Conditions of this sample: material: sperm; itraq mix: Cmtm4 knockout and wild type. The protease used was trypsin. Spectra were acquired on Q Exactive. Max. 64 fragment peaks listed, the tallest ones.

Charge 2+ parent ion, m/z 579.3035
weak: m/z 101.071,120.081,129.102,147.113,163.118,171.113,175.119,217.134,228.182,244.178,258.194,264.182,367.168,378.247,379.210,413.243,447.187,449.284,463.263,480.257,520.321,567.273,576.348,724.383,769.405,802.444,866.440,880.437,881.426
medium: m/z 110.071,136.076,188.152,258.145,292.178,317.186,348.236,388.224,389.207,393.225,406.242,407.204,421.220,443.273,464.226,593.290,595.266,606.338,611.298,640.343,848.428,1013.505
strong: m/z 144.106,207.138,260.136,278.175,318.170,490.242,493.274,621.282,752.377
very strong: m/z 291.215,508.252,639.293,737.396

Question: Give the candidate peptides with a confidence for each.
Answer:
  (itraq4)-FEPFSN(deam)K(itraq4): very likely

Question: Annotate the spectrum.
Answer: 120.081 = imm. F | 264.182 = a1 | 291.215 = y1 | 292.178 = b1 | 393.225 = a2 | 406.242 = y2 | 421.220 = b2 | 447.187 = internal-PFSN(deam) | 493.274 = y3 | 640.343 = y4 | 724.383 = a5 | 737.396 = y5 | 752.377 = b5 | 848.428 = y6-H2O | 866.440 = y6